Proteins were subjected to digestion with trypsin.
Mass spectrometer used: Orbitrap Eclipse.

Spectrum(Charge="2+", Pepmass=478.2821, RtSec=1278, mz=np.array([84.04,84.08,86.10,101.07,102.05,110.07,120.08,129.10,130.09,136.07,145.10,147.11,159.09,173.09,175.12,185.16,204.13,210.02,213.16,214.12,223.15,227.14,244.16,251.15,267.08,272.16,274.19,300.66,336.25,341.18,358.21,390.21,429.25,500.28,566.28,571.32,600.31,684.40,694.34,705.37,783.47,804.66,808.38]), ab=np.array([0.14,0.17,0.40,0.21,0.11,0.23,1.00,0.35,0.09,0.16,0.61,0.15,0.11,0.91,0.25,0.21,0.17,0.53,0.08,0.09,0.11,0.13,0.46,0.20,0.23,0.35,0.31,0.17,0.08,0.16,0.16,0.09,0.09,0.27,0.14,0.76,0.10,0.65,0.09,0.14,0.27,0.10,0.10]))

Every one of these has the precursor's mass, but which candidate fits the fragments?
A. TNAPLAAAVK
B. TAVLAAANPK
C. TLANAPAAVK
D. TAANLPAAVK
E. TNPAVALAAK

The answer is B, TAVLAAANPK. b and y ions matched in the spectrum: 1 for A, 9 for B, 1 for C, 3 for D and 1 for E.

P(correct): 99%
What each peak is: imm(K-NH3) = 84.08, imm(L/I) = 86.10, y1-H2O = 129.10, y1-NH3 = 130.09, a2 = 145.10, y1 = 147.11, b2 = 173.09, int VL-CO = 185.16, int VL = 213.16, int AAA = 214.12, y2-NH3 = 227.14, y2 = 244.16, b3 = 272.16, y3-NH3 = 341.18, y3 = 358.21, y5 = 500.28, y6 = 571.32, y7 = 684.40, y8 = 783.47